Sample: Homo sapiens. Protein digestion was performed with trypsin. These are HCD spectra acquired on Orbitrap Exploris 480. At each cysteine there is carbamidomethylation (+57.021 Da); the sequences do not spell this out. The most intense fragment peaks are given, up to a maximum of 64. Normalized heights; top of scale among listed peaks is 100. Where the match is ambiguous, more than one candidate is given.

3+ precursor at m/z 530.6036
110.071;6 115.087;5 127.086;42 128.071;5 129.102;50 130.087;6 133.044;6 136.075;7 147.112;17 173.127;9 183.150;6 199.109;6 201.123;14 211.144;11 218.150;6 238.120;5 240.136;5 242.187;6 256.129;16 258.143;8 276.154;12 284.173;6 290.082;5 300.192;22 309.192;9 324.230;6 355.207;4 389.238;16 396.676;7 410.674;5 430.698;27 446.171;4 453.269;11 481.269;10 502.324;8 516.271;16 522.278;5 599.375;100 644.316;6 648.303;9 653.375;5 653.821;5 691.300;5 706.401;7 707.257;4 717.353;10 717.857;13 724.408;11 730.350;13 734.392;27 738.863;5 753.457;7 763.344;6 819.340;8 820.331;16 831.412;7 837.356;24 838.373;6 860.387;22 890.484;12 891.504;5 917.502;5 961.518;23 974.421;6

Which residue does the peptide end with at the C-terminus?
Lysine, symbol K.

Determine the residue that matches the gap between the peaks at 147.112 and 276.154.
Here the gap is 129.042, a match for glutamate (E) with its residue mass of 129.043.

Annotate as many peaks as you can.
[(147.112, "y(1)"), (276.154, "y(2)"), (389.238, "y(3)"), (502.324, "y(4)"), (599.375, "y(5)"), (300.192, "y(5)++"), (738.863, "y(11)++"), (242.187, "b(2)"), (820.331, "b(6)"), (410.674, "b(6)++"), (129.102, "y(1)-H2O"), (130.087, "y(1)-NH3"), (258.143, "y(2)-H2O"), (753.457, "y(6)-NH3"), (730.350, "y(11)-NH3++"), (324.230, "int PLL"), (453.269, "int PLLE"), (133.044, "imm C(cam)")]

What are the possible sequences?
LKECCEK(+43.01)PLLEK
Confidence: 0.90

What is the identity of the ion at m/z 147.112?
m/z 147.112, ion y(1), the last residue (K), charge 1+.

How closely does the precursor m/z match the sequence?
With a calculated m/z of 530.6057, the error comes to -4.0 ppm.

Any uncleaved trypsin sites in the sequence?
1, located after K2.

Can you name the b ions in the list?
b2 and b6.